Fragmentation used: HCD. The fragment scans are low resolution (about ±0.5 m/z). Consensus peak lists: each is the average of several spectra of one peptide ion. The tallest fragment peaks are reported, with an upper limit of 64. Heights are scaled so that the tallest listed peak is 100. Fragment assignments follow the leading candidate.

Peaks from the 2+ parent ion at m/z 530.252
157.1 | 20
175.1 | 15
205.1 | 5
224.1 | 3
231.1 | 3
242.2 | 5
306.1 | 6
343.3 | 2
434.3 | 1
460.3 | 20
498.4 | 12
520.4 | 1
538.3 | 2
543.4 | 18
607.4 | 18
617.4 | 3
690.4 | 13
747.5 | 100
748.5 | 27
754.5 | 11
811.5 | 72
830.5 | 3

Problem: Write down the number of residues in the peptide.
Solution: Residue count: 9.

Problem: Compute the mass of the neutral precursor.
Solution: 1058.489 Da = 2 × (m/z − 1.00728).

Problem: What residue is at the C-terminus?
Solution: It is arginine (R).

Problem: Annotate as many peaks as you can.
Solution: y1 +R 175.1; y4 +VSV 460.3; y5 +M(+15.99) 607.4; y6 +F 754.5; y7 +G 811.5; b3 +TM(+15.99)G 306.1; y1-H2O 157.1; y3-H2O 343.3; b2-H2O 231.1

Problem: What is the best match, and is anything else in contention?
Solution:
1. TM(+15.99)GFM(+15.99)VSVR (prob. 99%)

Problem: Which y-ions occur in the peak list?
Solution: y1, y4, y5, y6 and y7.

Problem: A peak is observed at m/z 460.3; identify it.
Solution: Assignment for m/z 460.3: y4, i.e. the last 4 residues (VSVR), charge 1+.

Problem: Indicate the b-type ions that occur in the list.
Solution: b3.